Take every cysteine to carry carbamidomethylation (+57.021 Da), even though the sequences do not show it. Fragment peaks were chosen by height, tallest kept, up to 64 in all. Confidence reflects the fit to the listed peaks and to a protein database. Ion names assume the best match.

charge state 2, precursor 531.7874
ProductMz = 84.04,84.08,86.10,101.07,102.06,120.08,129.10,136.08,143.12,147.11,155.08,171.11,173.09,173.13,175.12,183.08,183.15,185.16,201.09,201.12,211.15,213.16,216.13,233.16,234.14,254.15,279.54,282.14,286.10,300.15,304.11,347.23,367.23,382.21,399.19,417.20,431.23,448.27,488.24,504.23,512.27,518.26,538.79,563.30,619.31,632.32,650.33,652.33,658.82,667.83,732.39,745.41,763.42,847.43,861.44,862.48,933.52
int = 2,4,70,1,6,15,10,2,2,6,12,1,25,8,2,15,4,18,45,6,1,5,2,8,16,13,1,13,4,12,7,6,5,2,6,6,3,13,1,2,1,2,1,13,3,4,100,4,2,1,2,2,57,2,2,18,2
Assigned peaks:
147.11: y1
234.14: y2
347.23: y3
448.27: y4
563.30: y5
650.33: y6
763.42: y7
382.21: y7^2
862.48: y8
933.52: y9
201.09: b2
300.15: b3
129.10: y1-H2O
216.13: y2-H2O
632.32: y6-H2O
745.41: y7-H2O
183.08: b2-H2O
282.14: b3-H2O
102.06: a1
173.09: a2
143.12: internal-AV-CO
171.11: internal-AV
173.13: internal-IS-CO
185.16: internal-VI-CO
201.12: internal-IS
213.16: internal-VI
286.10: internal-SDT-H2O
304.11: internal-SDT
417.20: internal-ISDT
84.04: imm. E-H2O
84.08: imm. K-NH3
86.10: imm. L/I
Putative peptide: EAVISDTLSK
How sure: confident, 99%
Also possible: none found
PTMs: none
Formula: C45H79N11O18
Backbone bonds with an ion: 9 of 9
Precursor neutral mass: 1061.560 Da
Residues whose order the peaks leave open: none

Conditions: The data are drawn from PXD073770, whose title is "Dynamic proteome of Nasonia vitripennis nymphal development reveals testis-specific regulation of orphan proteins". Species: Nasonia vitripennis. Protein digestion was performed with trypsin. Data acquired on Q Exactive HF.